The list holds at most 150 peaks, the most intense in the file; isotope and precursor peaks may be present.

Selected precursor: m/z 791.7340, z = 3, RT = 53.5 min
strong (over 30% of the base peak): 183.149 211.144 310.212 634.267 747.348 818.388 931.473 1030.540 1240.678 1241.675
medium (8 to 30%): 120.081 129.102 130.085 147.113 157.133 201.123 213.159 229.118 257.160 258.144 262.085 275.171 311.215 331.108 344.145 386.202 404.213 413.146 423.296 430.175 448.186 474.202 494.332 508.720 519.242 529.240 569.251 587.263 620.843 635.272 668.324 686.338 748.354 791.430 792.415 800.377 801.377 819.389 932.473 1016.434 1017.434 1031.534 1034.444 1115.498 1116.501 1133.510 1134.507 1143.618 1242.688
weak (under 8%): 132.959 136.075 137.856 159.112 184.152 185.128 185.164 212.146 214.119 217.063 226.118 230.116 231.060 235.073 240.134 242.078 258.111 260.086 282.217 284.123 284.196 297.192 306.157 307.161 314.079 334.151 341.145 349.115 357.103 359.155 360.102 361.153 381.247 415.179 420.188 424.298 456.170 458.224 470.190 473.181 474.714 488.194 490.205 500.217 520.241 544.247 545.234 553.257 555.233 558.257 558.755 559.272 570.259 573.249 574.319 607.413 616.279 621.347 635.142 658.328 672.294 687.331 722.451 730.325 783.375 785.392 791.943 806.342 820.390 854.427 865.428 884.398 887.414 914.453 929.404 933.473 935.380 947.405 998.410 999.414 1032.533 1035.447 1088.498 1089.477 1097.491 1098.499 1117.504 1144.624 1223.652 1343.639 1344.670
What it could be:
* LDDGSVVNM(+15.99)SVPIVLAIDDEQK (prob. 0.99)
Backbone bonds with an ion: 19 of 21
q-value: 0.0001
Source protein: ATP sulfurylase 1, chloroplastic (APS1, Q9LIK9)
Protein positions: 122-143
Organism: Arabidopsis thaliana
Residues whose order the peaks leave open: L1-D2, G4-S5
Marked peaks: 1240.678 [y11], 183.149 [internal-PI-CO], 211.144 [internal-PI], 818.388 [y7], 931.473 [y8], 747.348 [y6], 1030.540 [y9], 1241.675 [y11 isotope], 310.212 [internal-VPI], 634.267 [y5], 932.473 [y8 isotope], 819.389 [y7 isotope], 519.242 [y4], 1016.434 [b10-H2O], 1115.498 [b11-H2O], 331.108 [internal-NM(+15.99)S-H2O], 229.118 [b2], 1133.510 [b11], 587.263 [b6], 1031.534 [y9 isotope], 748.354 [y6 isotope], 129.102 [y1-H2O], 686.338 [b7], 1242.688 [y11 2nd isotope], 494.332 [internal-PIVLA], 147.113 [y1], 569.251 [b6-H2O], 1017.434 [b10-H2O isotope], 1116.501 [b11-H2O isotope], 258.144 [y2-NH3], 275.171 [y2], 1143.618 [y10], 344.145 [b3], 423.296 [internal-PIVL], 668.324 [b7-H2O], 800.377 [b8], 635.272 [y5 isotope], 448.186 [internal-VNM(+15.99)S], 1134.507 [b11 isotope], 213.159 [internal-IV], 201.123 [a2], 1034.444 [b10], 130.085 [y1-NH3], 157.133 [internal-LA-CO], 262.085 [internal-NM(+15.99)], 620.843 [y11++], 257.160 [y2-H2O], 311.215 [internal-VPI isotope], 386.202 [y3-H2O], 801.377 [b8 isotope], 404.213 [y3], 947.405 [b9], 185.164 [internal-IV-CO], 184.152 [internal-PI-CO isotope], 185.128 [internal-LA], 607.413 [internal-PIVLAI], 929.404 [b9-H2O], 212.146 [internal-PI isotope], 360.102 [internal-DDE], 914.453 [y8-NH3], 933.473 [y8 2nd isotope], 520.241 [y4 isotope], 359.155 [internal-DGSV], 284.196 [internal-VLA], 361.153 [internal-VNM(+15.99)], 235.073 [internal-M(+15.99)S], 820.390 [y7 2nd isotope], 1032.533 [y9 2nd isotope], 349.115 [internal-NM(+15.99)S], 1223.652 [y11-NH3], 488.194 [b5], 217.063 [internal-M(+15.99)S-H2O], 621.347 [y11++ isotope], 470.190 [b5-H2O], 570.259 [b6-H2O isotope], 1035.447 [b10 isotope], 559.272 [a6], 1117.504 [b11-H2O 2nd isotope], 1144.624 [y10 isotope], 415.179 [internal-AIDD], 1343.639 [b13], 260.086 [internal-DGS], 214.119 [internal-VN], 730.325 [y6-NH3], 242.078 [internal-DGS-H2O], 424.298 [internal-PIVL isotope], 231.060 [internal-DD]

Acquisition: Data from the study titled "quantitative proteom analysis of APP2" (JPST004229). Taxonomy: Arabidopsis thaliana. enzyme=trypsin. The instrument in this experiment was Orbitrap Exploris 480; ions were fragmented by HCD.